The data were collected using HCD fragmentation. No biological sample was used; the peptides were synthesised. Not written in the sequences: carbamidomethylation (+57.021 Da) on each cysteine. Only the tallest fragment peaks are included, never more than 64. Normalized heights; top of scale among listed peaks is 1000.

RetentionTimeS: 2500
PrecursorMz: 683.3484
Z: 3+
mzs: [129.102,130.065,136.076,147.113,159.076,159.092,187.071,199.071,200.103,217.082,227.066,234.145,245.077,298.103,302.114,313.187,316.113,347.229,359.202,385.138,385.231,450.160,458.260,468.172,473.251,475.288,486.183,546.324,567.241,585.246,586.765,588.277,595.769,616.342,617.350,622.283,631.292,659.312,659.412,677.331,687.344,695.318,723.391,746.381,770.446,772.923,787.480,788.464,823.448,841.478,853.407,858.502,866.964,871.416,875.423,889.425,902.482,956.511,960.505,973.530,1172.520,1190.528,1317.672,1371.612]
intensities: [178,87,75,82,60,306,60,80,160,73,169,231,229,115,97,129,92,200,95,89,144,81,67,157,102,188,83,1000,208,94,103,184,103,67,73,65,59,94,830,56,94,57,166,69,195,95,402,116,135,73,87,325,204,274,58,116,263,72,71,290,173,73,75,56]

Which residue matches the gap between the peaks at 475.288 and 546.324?
The observed gap, 71.036, agrees with the residue mass of alanine (A), 71.037.

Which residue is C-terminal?
K, lysine.

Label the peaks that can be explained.
y1-H2O	129.102
y1	147.113
internal AS	159.076
immonium W	159.092
internal DA	187.071
internal AQ	200.103
a2	217.082
b2-H2O	227.066
y2	234.145
b2	245.077
b3-H2O	298.103
internal WD	302.114
internal AQI	313.187
b3	316.113
y3	347.229
b4-H2O	385.138
y7-H2O++	385.231
y4-NH3	458.260
internal KSAW	473.251
y4	475.288
b5-H2O	486.183
y5	546.324
b6-H2O	585.246
b11-H2O++	586.765
b11++	595.769
b12-H2O++	622.283
b12++	631.292
y6	659.412
b13++	695.318
y13++	723.391
y7-NH3	770.446
y14++	772.923
y15++	823.448
y8-NH3	841.478
y8	858.502
y16++	866.964
b9-H2O	871.416
b9	889.425
y17++	902.482
y9-NH3	956.511
y9	973.530
b11-H2O	1172.520
b11	1190.528
y12	1317.672
b13-H2O	1371.612

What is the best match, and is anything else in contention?
EDASTVKSAWDAQIAQLSK
Est. probability: 0.99

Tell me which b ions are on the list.
b2, b3, b9, b11, b12 and b13.

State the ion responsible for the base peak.
Assignment for m/z 546.324: y5, i.e. the last 5 residues (AQLSK), charge 1+.

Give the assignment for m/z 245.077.
At m/z 245.077 the ion is b2, which denotes the first 2 residues (ED), charge 1+.